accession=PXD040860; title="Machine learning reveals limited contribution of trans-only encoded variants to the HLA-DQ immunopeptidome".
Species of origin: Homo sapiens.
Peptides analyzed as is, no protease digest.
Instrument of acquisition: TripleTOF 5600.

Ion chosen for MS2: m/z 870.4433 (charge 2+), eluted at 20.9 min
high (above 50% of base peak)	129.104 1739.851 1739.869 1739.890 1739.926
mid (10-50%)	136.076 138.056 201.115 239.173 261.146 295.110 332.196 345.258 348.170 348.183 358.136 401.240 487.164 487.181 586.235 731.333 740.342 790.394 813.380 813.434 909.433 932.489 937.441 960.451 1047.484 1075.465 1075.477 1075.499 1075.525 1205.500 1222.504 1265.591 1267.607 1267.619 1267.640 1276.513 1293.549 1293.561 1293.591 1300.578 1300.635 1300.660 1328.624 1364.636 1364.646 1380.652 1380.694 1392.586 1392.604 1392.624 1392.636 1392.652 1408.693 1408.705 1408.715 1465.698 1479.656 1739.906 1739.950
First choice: GRDYVAQFEASALGKQ
Match confidence: 85%
PTMs: none
Chemical formula: C76H118N22O25
Monoisotopic mass: 1738.8638 Da
Bond coverage: 4 of 15
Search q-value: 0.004
Taxon: Bos taurus
Observed mass: 1738.872 Da
Residues whose order the peaks leave open: G1-Q7, E9-L13, K15-Q16
Fragment annotation: imm. Y (136.08), y_3 (332.20), b_7 (790.39), y_9-18 (932.49), b_8 (937.44), a_13 (1380.69), b_13 (1408.69), b_14 (1465.70), prec (1739.89)